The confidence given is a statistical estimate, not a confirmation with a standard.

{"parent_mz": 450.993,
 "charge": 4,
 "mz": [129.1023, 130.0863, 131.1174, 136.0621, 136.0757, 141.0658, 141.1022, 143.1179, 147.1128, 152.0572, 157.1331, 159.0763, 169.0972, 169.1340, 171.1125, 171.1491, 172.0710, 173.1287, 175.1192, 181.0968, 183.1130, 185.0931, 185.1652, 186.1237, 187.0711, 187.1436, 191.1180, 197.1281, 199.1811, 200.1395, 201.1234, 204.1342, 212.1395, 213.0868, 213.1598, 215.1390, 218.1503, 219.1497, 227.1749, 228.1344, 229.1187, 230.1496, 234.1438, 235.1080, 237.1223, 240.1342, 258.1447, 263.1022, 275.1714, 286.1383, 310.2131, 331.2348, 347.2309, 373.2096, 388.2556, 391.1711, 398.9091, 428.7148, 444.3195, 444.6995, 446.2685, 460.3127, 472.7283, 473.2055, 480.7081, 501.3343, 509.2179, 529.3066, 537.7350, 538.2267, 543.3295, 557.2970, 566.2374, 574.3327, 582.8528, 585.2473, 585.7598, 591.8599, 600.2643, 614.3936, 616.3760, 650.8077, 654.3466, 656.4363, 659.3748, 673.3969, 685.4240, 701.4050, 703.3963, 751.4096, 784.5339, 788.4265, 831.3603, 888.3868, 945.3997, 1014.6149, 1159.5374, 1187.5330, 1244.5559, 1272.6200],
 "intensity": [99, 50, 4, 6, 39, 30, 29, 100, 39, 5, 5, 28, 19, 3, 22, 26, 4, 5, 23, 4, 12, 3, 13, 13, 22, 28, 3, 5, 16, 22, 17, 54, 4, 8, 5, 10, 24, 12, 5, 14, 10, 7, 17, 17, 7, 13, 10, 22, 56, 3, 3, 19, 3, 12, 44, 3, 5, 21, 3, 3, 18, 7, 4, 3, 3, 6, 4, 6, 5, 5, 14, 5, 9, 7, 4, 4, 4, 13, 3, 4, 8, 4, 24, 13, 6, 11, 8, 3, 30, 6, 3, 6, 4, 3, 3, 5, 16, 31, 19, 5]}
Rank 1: [+57.0215]-LGETYKDHENIIIAK, uncertain; or LGETYKDHE[+57.0215]NIIIAK, outside chance; or LGETYKDH[+57.0215]ENIIIAK, outside chance
The fragments leave the site open.
Measured neutral mass: 1799.943 Da
What each peak is (top candidate): 129.1023 y(1)-H2O, 130.0863 y(1)-NH3, 136.0757 imm. Y, 143.1179 a(1), 147.1128 y(1), 171.1125 b(1), 200.1395 a(2), 201.1234 y(2)-NH3, 218.1503 y(2), 228.1344 b(2), 331.2348 y(3), 444.3195 y(4), 1244.5559 b(10)

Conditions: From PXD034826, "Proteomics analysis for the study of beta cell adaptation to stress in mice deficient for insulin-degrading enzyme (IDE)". In terms of species, the sample is from Mus musculus. Recorded for this sample: strain: NOD; material: pancreatic islets. The proteins had been digested by trypsin. MS instrument: timsTOF. Processing: isotope clusters collapsed and converted to charge 1; other peaks left as measured.